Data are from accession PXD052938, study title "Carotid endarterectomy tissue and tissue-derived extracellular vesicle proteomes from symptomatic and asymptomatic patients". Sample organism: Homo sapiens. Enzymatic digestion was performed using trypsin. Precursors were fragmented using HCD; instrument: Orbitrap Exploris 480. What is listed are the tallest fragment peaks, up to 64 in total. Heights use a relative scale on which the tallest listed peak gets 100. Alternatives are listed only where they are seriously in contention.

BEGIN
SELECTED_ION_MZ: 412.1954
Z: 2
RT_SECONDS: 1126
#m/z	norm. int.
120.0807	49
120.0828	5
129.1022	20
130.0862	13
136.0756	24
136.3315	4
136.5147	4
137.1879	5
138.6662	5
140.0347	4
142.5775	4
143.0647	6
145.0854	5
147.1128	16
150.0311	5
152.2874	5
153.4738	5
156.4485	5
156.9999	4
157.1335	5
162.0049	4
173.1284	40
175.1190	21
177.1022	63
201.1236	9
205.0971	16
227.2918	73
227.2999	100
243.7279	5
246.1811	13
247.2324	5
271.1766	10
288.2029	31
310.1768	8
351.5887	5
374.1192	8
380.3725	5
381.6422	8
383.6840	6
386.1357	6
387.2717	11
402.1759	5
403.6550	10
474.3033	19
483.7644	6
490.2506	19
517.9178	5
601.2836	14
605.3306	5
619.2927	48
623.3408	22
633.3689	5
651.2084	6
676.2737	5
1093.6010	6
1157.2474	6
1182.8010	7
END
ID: GFEDEVK - 0.99
PTMs: none
Formula: C36H54N8O14
Monoisotopic mass: 822.3759 Da
Precursor mass error: +0.4 ppm
Share of listed intensity explained: 34%
Bond coverage: 5 of 6
Source protein: eIF5-mimic protein 2 (BZW1, Q7L1Q6)
Residues whose order the peaks leave open: D4-E5
Marked peaks:
120.0807 immonium F
129.1022 y1-H2O
130.0862 y1-NH3
147.1128 y1
177.1022 a2
205.0971 b2
246.1811 y2
374.1192 internal EDE
383.6840 y6 2+
490.2506 y4
601.2836 y5-H2O
619.2927 y5